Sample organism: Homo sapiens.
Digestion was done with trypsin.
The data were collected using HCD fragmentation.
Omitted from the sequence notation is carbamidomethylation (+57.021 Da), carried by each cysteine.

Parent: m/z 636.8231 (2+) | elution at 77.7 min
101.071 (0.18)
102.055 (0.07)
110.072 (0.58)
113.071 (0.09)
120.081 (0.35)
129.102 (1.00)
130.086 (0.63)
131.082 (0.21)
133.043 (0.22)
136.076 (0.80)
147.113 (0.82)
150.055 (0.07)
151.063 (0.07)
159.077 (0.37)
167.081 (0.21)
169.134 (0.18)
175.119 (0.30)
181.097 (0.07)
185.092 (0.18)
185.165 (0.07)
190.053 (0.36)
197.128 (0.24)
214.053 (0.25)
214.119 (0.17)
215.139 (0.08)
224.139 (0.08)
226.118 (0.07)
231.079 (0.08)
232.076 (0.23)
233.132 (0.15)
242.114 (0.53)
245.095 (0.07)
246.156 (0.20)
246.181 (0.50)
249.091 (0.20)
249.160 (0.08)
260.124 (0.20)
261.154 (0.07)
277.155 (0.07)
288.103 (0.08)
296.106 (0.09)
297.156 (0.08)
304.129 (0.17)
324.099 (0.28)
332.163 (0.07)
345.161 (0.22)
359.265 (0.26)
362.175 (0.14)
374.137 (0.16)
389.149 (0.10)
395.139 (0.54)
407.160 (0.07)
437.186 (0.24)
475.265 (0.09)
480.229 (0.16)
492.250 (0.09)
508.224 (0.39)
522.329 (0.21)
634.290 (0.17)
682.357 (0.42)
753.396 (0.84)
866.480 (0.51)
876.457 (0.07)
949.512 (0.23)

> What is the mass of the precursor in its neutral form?
Take the m/z, subtract 1.00728, multiply what remains by 2, and you get 1271.632 Da.

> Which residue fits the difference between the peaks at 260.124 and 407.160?
Here the gap is 147.036, a match for methionine (M) with oxidation with its residue mass of 147.035.

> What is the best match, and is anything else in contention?
TGTM[+15.9949]LACYLVK (99%)

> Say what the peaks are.
- 129.102: y1-H2O
- 753.396: y6
- 147.113: y1
- 136.076: imm Y
- 130.086: y1-NH3
- 395.139: internal ACY
- 242.114: b3-H2O
- 866.480: y7
- 246.181: y2
- 682.357: y5
- 508.224: internal LACY
- 159.077: b2
- 324.099: internal CY
- 359.265: y3
- 437.186: internal CYL
- 949.512: y8-CH4SO
- 232.076: internal AC
- 133.043: imm C(cam)
- 345.161: internal LAC
- 522.329: y4
- 131.082: a2
- 249.091: internal TM[+15.9949]
- 260.124: b3
- 362.175: internal TM[+15.9949]L
- 389.149: b4-H2O
- 296.106: internal CY-CO
- 231.079: internal TM[+15.9949]-H2O
- 249.160: internal YL-CO
- 277.155: internal YL
- 407.160: b4
- 332.163: internal M[+15.9949]LA

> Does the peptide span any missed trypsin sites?
None present.

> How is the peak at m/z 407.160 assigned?
That peak, m/z 407.160, is b4: the first 4 residues (TGTM), charge 1+.

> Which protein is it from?
Dual specificity protein phosphatase 23 (DUSP23, Q9BVJ7), residues 102 to 112.